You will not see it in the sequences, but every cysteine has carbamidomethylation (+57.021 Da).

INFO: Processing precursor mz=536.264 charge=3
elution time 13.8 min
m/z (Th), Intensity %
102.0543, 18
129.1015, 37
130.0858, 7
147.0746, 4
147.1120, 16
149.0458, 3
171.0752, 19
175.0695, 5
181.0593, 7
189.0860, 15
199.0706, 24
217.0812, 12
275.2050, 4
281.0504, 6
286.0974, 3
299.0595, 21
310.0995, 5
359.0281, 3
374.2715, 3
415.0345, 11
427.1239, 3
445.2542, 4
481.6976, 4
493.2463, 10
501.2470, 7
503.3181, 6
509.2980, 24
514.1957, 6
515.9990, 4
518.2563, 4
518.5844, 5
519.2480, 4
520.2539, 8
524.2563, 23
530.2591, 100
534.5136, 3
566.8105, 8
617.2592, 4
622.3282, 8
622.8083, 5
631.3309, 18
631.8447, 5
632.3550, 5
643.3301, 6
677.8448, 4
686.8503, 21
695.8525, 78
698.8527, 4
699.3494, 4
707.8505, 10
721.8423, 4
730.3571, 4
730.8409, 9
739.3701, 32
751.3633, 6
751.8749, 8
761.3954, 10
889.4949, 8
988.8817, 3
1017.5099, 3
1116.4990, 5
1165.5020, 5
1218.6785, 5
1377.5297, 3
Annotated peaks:
147.11,y1 +K
275.21,y2 +K
374.27,y3 +V
503.32,y4 +E
632.36,y5 +E
761.40,y6 +E
889.49,y7 +K
445.25,y7(2+)
509.30,y8(2+) +K
566.81,y9(2+) +D
631.33,y10(2+) +E
695.85,y11(2+) +E
739.37,y12(2+) +S
493.25,y12(3+)
217.08,b2 +[Acetyl]-SS
617.26,b10(2+)
730.84,b12(2+) +VK
129.10,y1-H2O
130.09,y1-NH3
622.33,y10-H2O(2+)
622.81,y10-NH3(2+)
686.85,y11-H2O(2+)
730.36,y12-H2O(2+)
199.07,b2-H2O
721.84,b12-H2O(2+)
102.05,a1
189.09,a2
530.26,precursor-H2O(3+)
Proposed peptides: {"[Acetyl]-SSEEDKKEEEVKK": "99%"}
PTMs: acetylation on the N-terminus | Formula: C66H111N17O29 | Theoretical neutral mass: 1605.7734 Da | Neutral mass: 1605.770 Da | Order not shown by the fragments: none

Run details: The material is from Homo sapiens. Digested with trypsin. Spectra were acquired by HCD fragmentation.